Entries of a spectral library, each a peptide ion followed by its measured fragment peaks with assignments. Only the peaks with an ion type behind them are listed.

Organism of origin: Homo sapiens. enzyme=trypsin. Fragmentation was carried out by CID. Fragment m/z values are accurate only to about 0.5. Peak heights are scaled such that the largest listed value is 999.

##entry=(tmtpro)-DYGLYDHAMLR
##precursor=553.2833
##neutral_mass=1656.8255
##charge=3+
Peak m/z	RelativeIntensity	annotation
419.4	276	y3
420.3	285	b1
490.4	386	y4
538.4	211	y9^2
547.7	999	prec-18^3
627.5	184	y5
640.4	300	b3
742.5	203	y6 or b10^2
753.6	317	b4
Probability: 0.98

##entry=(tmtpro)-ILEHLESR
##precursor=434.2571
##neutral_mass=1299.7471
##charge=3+
Peak m/z	RelativeIntensity	annotation
175.3	40	y1
262.3	356	y2
321.4	649	y5^2
390.4	218	a1 or b4-18^2
391.3	469	y3
392.4	39	y3 M+1
399.4	999	b4^2
418.4	290	b1
428.4	278	prec-18^3
456.0	155	b5^2
504.4	712	y4
505.4	85	y4 M+1
520.5	323	b6^2
531.5	215	b2
532.5	38	b2 M+1
641.5	218	y5
642.4	46	y5 M+1
660.6	602	b3
661.5	80	b3 M+1
770.6	52	y6
883.7	55	y7
Probability: 0.99

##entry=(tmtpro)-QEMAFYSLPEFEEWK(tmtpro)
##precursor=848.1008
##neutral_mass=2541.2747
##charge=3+
Peak m/z	RelativeIntensity	annotation
451.5	723	y1
452.5	92	y1 M+1
456.5	122	b5^2
538.1	173	b6^2
572.6	478	b7-18^2
581.6	117	b7^2
629.1	550	b8-18^2
635.1	963	y7^2
637.5	664	y2
638.5	227	y2 M+1
691.7	91	y8^2
693.5	56	b3
735.1	67	y9^2
764.6	273	b4
765.5	101	b4 M+1
766.6	236	y3
767.6	93	y3 M+1
816.9	98	y10^2
824.7	174	b11^2
889.3	55	b12^2
895.7	198	y4
896.7	89	y4 M+1
911.6	260	b5
912.6	110	b5 M+1
944.8	51	b13-18^2
953.9	199	b13^2
1042.8	50	y5
1047.0	458	b14^2
1074.7	207	b6
1075.7	85	b6 M+1
1161.8	97	b7
1162.8	64	b7 M+1
1268.9	676	y7
1270.0	408	y7 M+1
1274.9	999	b8
1275.9	666	b8 M+1
Probability: 0.99

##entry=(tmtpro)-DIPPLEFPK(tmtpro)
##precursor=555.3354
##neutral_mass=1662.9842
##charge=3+
Peak m/z	RelativeIntensity	annotation
274.8	499	y2^2
315.8	90	b3^2
348.4	337	y3^2
364.3	153	b4^2
413.0	40	y4^2
420.9	265	b5^2
451.5	127	y1
452.3	11	y1 M+1
485.5	999	b6^2
533.4	299	b2
534.6	41	b2 M+1
548.5	983	y2
549.5	96	y2 M+1
566.7	59	y7^2
607.7	32	b8^2
630.5	52	b3
631.4	11	b3 M+1
695.6	112	y3
696.7	19	y3 M+1
840.7	94	b5
841.7	14	b5 M+1
969.8	283	b6
970.8	72	b6 M+1
1116.9	167	b7
1117.8	46	b7 M+1
Probability: 0.99